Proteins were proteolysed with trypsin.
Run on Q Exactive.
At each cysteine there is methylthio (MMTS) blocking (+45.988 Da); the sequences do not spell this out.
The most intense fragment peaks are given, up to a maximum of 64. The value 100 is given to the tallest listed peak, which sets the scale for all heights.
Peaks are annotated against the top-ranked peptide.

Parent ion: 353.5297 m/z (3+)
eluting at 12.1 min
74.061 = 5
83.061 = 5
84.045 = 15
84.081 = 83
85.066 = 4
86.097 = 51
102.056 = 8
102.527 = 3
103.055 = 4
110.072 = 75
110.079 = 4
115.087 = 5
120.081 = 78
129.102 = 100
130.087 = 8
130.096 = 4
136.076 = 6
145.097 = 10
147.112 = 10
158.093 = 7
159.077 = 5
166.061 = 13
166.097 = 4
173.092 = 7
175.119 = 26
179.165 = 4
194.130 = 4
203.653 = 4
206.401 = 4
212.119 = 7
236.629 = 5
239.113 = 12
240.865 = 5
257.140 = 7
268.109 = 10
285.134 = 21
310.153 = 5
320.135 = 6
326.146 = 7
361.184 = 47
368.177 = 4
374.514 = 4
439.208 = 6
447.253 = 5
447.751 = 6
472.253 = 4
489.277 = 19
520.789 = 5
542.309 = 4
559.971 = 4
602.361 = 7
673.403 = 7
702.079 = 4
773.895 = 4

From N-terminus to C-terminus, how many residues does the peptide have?
It has 9 residues.

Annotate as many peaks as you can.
{"84.081": "Imm-K-NH3", "120.081": "Imm-F", "110.072": "Imm-H", "86.097": "Imm-L/I", "361.184": "y3", "175.119": "y1", "285.134": "b2", "489.277": "y4", "84.045": "Imm-E-H2O", "239.113": "int. HT", "145.097": "int. TA-CO", "102.056": "Imm-E", "257.140": "a2", "673.403": "y6", "602.361": "y5", "173.092": "int. TA", "158.093": "y1-NH3", "439.208": "b4-H2O", "447.751": "y8-H2O++ 13C", "310.153": "int. HTA", "447.253": "y8-H2O++", "74.061": "Imm-T", "236.629": "y4-NH3++", "472.253": "y4-NH3"}

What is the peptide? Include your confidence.
FHTALKGER
P(correct): 99%